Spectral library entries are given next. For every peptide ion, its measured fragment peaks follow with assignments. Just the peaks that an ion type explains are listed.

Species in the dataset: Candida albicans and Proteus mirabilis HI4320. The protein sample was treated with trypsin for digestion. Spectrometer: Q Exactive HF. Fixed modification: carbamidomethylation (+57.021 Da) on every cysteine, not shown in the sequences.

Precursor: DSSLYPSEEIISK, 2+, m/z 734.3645
129.1021[6] y1-H2O
136.0756[31] immonium Y
147.1125[5] y1
173.1283[13] int SL-CO
175.0713[8] a2
185.0555[19] b2-H2O
185.0918[7] int PS
201.1234[9] int SL
203.0660[9] b2
217.0820[5] int SE
234.1445[17] y2
243.1334[3] int EI
259.0901[4] int EE
272.0873[100] b3-H2O
290.0978[27] b3
296.1234[11] int PSE-H2O
314.1344[13] int PSE
346.1242[10] int SEE
347.2278[13] y3
372.1759[6] int EEI
375.1867[5] a4
385.1713[26] b4-H2O
403.1819[8] b4
443.1767[63] int PSEE
451.7447[3] y8^2
459.2074[7] int SEEI
460.3114[11] y4
556.2606[46] int PSEEI
589.3597[6] y5
669.3453[14] int PSEEII
718.3951[5] y6
805.4311[9] y7
902.4808[57] y8
1065.5447[13] y9
Assignment confidence: 0.99